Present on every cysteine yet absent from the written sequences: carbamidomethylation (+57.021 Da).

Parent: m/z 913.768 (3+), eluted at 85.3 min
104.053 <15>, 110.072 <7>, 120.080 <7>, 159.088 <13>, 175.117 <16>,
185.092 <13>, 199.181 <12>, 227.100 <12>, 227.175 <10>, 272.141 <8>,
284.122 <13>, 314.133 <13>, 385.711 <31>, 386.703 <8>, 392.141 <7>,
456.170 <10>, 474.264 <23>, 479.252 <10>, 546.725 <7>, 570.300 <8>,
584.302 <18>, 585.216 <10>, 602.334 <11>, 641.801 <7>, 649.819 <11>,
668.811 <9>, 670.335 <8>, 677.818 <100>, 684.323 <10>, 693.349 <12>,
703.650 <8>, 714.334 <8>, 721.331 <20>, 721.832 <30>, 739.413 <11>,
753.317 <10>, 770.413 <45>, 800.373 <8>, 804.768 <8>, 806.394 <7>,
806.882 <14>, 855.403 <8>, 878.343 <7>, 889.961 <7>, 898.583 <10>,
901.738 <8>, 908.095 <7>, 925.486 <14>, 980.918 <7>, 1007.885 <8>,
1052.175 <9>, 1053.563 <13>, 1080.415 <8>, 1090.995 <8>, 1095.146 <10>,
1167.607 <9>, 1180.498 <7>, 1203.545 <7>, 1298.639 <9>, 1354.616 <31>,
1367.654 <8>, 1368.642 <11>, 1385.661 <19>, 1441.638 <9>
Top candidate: ILHDLFWQNMSPEGGDEPAGALADR
Estimated confidence: high, 99%
Other possibilities: none
Modifications: none; Monoisotopic mass: 2738.2759 Da; Cleavages seen: 12 of 24; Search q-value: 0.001; Residues whose order the peaks leave open: H3-F6, P12-E13, G14-E17, P18-A19, G20-A21, L22-D24
Assigned peaks:
  104.053 imm. M
  110.072 imm. H
  120.080 imm. F
  175.117 y1
  185.092 SP internal
  199.181 a2
  227.175 b2
  284.122 PEG internal
  314.133 SPE internal
  385.711 y8^2
  456.170 PEGGD internal
  474.264 y4
  584.302 b9^2
  585.216 PEGGDE internal
  602.334 y6
  649.819 b10^2
  668.811 y14-18^2
  677.818 y14^2
  684.323 b11-18^2
  693.349 b11^2
  721.331 y15^2
  721.832 y15^2 13C
  739.413 b6
  770.413 y8
  806.394 b13^2
  908.095 parent-17^3
  925.486 b7
  1053.563 b8
  1167.607 b9
  1298.639 b10
  1354.616 y14
  1367.654 b11-18
  1368.642 b11-17
  1385.661 b11
  1441.638 y15

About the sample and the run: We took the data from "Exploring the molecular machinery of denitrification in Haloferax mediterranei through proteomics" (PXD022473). The sample originates from Haloferax mediterranei ATCC 33500. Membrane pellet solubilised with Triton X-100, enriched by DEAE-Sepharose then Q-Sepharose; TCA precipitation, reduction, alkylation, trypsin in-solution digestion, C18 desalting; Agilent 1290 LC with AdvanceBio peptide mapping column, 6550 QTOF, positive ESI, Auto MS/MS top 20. Conditions of this sample: strain: R-4 (ATCC 33500); material: membrane fraction (detergent micelles); genotype: wild type; treatment: anaerobic with 50 mM nitrate (denitrifying); time: 6 days anaerobic incubation; medium: 20% salt water with 0.5% yeast extract; extract: Triton X-100 solubilised membrane proteins; method: reversed-phase peptide LC, positive ESI QTOF, Auto MS/MS. Digestion enzyme: trypsin. Method used for fragmentation: CID.